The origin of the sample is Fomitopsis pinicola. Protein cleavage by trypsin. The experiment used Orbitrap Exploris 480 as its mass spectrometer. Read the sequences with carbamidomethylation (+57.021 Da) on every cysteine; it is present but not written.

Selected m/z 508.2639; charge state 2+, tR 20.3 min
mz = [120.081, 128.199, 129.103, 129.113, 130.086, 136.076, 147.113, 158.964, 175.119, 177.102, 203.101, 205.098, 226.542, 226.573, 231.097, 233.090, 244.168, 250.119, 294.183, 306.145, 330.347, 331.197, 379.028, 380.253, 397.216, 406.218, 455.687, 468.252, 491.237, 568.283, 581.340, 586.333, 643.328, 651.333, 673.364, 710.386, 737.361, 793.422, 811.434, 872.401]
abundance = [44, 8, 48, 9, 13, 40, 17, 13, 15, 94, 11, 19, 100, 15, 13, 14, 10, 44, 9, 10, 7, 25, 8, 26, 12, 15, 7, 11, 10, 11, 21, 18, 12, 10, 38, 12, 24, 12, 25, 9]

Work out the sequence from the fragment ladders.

Given a precursor m/z of 508.2639 and a charge of 2+, the neutral mass equals 1014.513 Da.

y-ion series, C-terminus onward, starting at 19.018 (water plus a proton):
y1 147.113: +128.095 = K
y2 244.168: +97.055 = P
y3 331.197: +87.029 = S
y4 468.252: +137.055 = H
y5 581.340: +113.088 = L/I
y6 710.386: +129.046 = E
y7 811.434: +101.048 = T
Beyond the last y ion, up to the whole peptide (MH+): 204.09 = a gap consistent with F + G

b ions read from the N-terminal end; the starting point is a proton (1.007):
b2 205.098: +204.091 = a gap consistent with F + G
b3 306.145: +101.047 = T

From these steps alone: <gap 204.091>TELHSPK. Leu and Ile weigh the same, so both are written L.

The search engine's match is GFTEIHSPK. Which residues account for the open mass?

204.091 = GF (calculated 204.090)
Peptide mass: 1014.513 Da (calculated).

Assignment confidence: 99%
Interpreted peaks: 120.081 [F immonium], 129.103 [y1-H2O+], 130.086 [y1-NH3+], 147.113 [y1+], 177.102 [a2+], 205.098 [b2+], 244.168 [y2+], 306.145 [b3+], 331.197 [y3+], 397.216 [y7-H2O++], 406.218 [y7++], 468.252 [y4+], 581.340 [y5+], 710.386 [y6+], 793.422 [y7-H2O+], 811.434 [y7+]